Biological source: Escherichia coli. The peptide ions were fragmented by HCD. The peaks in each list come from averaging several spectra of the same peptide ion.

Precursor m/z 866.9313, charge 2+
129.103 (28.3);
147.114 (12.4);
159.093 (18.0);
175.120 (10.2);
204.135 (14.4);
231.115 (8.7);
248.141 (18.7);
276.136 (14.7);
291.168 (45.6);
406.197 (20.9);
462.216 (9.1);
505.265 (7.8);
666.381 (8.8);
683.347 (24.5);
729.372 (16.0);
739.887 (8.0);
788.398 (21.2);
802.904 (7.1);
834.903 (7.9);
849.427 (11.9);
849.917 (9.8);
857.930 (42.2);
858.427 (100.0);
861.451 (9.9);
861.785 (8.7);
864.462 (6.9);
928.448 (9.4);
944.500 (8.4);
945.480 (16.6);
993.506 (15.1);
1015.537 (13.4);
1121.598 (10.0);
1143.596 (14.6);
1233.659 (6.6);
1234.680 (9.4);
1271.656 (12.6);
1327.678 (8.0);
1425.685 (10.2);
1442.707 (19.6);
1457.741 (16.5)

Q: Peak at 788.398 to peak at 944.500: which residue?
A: The observed gap, 156.102, agrees with the residue mass of arginine (R), 156.101.

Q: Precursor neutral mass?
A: It comes to 1731.848 Da, via (m/z − 1.00728) × 2.

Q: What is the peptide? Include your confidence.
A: QFWQQARPWVDSGK - 99%

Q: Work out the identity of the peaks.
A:
y1-H2O 129.103
y1 147.114
imm. W 159.093
y2 204.135
a2 248.141
b2 276.136
y3 291.168
y4 406.197
b3 462.216
y5 505.265
y12^2 729.372
y7 788.398
y13^2 802.904
precursor-H2O^2 857.930
precursor-NH3^2 858.427
b7-NH3 928.448
y8 944.500
b7 945.480
y9 1015.537
y10 1143.596
y11 1271.656
b10 1327.678
b11-NH3 1425.685
b11 1442.707
y12 1457.741

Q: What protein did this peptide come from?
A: Thiol:disulfide interchange protein DsbG (dsbG, P77202), residues 131 to 144.

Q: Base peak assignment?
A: m/z: 858.427 | Ion: precursor-NH3^2 | Description: the whole peptide after loss of ammonia

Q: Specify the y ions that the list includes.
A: y1, y2, y3, y4, y5, y7, y8, y9, y10, y11, y12 and y13.